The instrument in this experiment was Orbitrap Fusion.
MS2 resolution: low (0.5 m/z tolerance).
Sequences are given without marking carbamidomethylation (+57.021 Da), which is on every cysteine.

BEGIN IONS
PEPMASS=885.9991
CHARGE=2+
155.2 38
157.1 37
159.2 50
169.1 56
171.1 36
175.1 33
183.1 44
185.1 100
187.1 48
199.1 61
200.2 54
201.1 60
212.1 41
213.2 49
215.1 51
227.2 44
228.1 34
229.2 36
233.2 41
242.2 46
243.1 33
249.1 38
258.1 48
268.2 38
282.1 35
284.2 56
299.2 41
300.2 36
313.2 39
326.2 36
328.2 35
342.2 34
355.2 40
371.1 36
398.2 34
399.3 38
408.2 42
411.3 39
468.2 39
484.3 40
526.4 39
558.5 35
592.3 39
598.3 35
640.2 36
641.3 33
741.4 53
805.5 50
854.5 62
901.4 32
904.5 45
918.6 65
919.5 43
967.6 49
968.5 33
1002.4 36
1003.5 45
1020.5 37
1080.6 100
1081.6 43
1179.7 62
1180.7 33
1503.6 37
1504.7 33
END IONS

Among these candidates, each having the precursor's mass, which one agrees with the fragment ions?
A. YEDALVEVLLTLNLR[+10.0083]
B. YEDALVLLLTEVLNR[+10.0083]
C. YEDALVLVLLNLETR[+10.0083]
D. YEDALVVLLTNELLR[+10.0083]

YEDALVLLLTEVLNR[+10.0083] (B).

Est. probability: 0.98
Ions assigned:
  185.1 y(1)
  299.2 y(2)
  408.2 b(3)
  484.3 y(8)²⁺
  592.3 b(5)
  640.2 y(5)
  741.4 y(6)
  854.5 y(7)
  967.6 y(8)
  968.5 y(8) M+1
  1080.6 y(9)
  1081.6 y(9) M+1
  1179.7 y(10)
  1180.7 y(10) M+1